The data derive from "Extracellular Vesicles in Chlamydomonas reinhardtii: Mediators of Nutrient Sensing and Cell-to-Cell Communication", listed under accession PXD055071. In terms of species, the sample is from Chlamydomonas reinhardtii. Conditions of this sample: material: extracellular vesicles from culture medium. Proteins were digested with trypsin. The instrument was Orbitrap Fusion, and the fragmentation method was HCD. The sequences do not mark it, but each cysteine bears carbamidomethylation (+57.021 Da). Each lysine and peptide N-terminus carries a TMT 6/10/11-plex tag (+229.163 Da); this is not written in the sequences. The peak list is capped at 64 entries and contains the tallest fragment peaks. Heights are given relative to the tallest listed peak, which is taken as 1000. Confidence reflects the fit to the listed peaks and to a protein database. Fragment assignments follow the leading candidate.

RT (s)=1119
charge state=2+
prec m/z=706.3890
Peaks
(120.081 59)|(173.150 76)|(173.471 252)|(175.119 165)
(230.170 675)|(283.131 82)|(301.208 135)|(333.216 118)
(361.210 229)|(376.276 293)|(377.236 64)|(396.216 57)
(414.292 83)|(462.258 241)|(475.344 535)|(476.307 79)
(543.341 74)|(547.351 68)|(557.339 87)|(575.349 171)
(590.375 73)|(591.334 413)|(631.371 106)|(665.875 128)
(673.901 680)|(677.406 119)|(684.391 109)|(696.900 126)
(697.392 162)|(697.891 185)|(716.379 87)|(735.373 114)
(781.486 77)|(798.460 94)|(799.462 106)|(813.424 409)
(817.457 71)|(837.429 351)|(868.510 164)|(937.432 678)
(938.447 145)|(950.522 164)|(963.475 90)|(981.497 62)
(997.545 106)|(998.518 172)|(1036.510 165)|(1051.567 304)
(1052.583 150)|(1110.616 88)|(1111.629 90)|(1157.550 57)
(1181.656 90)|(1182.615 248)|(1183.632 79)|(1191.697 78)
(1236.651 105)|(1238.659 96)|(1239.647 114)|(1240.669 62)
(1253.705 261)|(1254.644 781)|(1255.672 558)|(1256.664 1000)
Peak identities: b6 at 937.432, intact tag at 230.170, y2 at 475.344, y5 at 837.429, y7 at 1051.567, y1 at 376.276, b2 at 462.258, b1 at 361.210, prec-H2O++ isotope at 697.891, b3 at 575.349, b7 at 1036.510, y6 at 950.522, prec-H2O++ at 697.392, y4 at 677.406, a1 at 333.216, b4 at 735.373, b3-H2O at 557.339, y3 at 590.375, a3 at 547.351
Call: MTICSDVK [99%]
Modifications: only the fixed ones
Monoisotopic mass: 1410.7617 Da
Intensity explained: 37%
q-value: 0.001
From protein: ABC transporter domain-containing protein (CHLRE_14g618400v5, A0A2K3CXR7)
Species: Chlamydomonas reinhardtii
Observed mass: 1410.763 Da
Residues whose order the peaks leave open: none